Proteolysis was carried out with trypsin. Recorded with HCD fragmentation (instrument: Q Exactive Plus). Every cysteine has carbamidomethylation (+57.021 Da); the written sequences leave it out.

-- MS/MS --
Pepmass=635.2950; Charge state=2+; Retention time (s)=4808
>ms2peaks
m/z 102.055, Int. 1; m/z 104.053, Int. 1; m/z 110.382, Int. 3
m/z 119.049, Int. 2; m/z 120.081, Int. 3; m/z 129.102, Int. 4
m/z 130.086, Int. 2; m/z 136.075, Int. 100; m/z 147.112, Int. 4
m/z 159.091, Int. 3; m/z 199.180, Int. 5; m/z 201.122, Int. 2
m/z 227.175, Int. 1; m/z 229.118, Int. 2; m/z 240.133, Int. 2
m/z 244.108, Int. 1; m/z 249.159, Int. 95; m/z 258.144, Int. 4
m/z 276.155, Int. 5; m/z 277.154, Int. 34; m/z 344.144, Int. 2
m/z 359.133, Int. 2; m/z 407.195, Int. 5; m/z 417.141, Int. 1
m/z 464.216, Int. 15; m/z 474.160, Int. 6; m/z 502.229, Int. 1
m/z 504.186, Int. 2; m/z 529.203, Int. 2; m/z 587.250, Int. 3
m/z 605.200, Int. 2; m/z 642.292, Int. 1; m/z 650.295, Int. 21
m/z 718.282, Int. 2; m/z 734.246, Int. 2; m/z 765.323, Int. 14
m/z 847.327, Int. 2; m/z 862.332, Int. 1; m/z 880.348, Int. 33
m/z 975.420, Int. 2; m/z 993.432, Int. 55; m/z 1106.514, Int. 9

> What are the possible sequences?
YLIDDWGMEK (99%)

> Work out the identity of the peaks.
147.112: y1, 276.155: y2, 407.195: y3, 464.216: y4, 650.295: y5, 765.323: y6, 880.348: y7, 993.432: y8, 1106.514: y9, 277.154: b2, 129.102: y1-H2O, 130.086: y1-NH3, 258.144: y2-H2O, 862.332: y7-H2O, 975.420: y8-H2O, 249.159: a2, 199.180: int. LI-CO, 201.122: int. ID-CO, 227.175: int. LI, 229.118: int. ID, 244.108: int. WG, 344.144: int. IDD, 359.133: int. DWG, 417.141: int. DDW, 474.160: int. DDWG, 504.186: int. WGME, 102.055: Imm-E, 104.053: Imm-M, 136.075: Imm-Y, 159.091: Imm-W

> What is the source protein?
assimilatory sulfite reductase (ferredoxin) (AXG93_2520s1130, A0A176W3K7), residues 492 to 501 (other genes whose proteins hold it: 1).